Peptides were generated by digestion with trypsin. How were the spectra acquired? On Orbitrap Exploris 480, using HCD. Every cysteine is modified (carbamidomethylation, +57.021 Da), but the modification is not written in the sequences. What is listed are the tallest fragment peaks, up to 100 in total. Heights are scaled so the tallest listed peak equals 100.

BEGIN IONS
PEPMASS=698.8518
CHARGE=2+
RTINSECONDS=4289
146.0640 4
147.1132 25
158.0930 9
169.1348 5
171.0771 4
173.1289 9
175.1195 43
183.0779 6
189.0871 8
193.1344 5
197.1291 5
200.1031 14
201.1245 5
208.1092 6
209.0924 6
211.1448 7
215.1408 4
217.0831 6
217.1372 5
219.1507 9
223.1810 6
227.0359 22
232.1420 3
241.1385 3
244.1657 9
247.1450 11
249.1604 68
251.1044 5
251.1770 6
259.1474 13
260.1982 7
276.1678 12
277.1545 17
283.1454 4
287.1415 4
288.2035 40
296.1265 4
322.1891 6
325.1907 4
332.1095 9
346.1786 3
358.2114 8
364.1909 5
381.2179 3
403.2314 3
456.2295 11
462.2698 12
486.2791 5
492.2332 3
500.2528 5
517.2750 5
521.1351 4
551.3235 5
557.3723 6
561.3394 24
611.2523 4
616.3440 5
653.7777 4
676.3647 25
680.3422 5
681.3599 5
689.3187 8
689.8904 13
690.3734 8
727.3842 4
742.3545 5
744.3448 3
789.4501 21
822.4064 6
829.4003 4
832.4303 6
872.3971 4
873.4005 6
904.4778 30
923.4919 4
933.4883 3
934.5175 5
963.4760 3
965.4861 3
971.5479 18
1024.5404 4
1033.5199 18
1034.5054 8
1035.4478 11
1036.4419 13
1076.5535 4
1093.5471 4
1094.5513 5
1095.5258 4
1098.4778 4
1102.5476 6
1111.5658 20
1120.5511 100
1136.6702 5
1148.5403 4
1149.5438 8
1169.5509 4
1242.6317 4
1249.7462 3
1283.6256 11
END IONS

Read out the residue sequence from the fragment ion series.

Precursor neutral mass is 1395.689 Da (m/z 698.8518, charge state 2+).

The y ions, taken from the C-terminus, build up from water plus a proton (19.018):
y1 175.1195: +156.1017 = R
y(n) 462.2698: +287.1503 = a gap (could be M + R, in either order)
y(n) 561.3394: +99.0696 = V
y(n) 676.3647: +115.0253 = D
y(n) 789.4501: +113.0854 = L/I
y(n) 904.4778: +115.0277 = D
y(n) 1033.5199: +129.0421 = E
y(n) 1120.5511: +87.0312 = S
y(n) 1283.6256: +163.0745 = Y
The whole peptide (MH+) lies 113.07 above the last y ion, matching L/I

b fragments, read from the N-terminus, starting with one proton (1.007):
b2 277.1545: +276.1472 = a gap (could be L/I + Y, in either order)
b3 364.1909: +87.0364 = S

Partial sequence: LYSEDLDV[287.1503 Da]R. Any L could be I.

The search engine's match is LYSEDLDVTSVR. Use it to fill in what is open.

The gap of 287.1503 is TSV, calculated 287.148.
Calculated mass 1395.688 Da; observed 1395.689 Da.

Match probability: 99%
Assignments: 1120.5511 -> y10, 249.1604 -> a2, 175.1195 -> y1, 904.4778 -> y8, 676.3647 -> y6, 561.3394 -> y5, 789.4501 -> y7, 1033.5199 -> y9, 277.1545 -> b2, 259.1474 -> b2-H2O, 462.2698 -> y4, 1283.6256 -> y11, 173.1289 -> int VT-CO, 158.0930 -> y1-NH3, 332.1095 -> int SED, 189.0871 -> int TS, 1102.5476 -> y10-H2O, 217.0831 -> int SE, 364.1909 -> b3, 251.1044 -> int YS, 201.1245 -> int VT, 171.0771 -> int TS-H2O, 346.1786 -> b3-H2O